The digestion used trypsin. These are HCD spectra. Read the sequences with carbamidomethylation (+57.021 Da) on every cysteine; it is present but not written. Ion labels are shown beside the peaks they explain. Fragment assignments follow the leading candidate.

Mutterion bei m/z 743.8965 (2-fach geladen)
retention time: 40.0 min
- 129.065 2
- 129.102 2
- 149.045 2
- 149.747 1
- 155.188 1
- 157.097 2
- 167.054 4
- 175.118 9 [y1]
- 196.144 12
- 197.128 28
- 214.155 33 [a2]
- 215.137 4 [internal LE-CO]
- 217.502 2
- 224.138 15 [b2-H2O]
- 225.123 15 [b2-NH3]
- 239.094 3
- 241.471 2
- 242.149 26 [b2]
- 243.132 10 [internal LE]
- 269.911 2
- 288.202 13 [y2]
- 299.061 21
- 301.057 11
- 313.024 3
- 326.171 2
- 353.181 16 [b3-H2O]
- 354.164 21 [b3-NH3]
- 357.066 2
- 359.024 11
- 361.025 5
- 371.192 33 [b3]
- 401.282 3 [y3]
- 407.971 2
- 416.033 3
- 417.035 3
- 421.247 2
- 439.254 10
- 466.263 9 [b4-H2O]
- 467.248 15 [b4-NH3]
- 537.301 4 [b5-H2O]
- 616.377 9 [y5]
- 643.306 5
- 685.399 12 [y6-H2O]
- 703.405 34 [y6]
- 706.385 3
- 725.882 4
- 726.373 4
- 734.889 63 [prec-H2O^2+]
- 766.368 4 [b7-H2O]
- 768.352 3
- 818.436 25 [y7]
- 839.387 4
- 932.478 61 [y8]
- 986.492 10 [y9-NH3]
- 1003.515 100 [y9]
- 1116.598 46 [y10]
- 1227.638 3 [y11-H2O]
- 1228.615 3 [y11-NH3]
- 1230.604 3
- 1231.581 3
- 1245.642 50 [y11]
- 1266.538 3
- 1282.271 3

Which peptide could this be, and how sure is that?
QLEIANN[Deamidated]SSQILR - 0.99

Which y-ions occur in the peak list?
y1, y2, y3, y5, y6, y7, y8, y9, y10 and y11.

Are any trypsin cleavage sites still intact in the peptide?
None present.

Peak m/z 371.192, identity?
The ion b3 accounts for m/z 371.192: the first 3 residues (QLE), charge 1+.

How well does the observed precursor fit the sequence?
Calculated m/z: 743.8966; error: -0.2 ppm.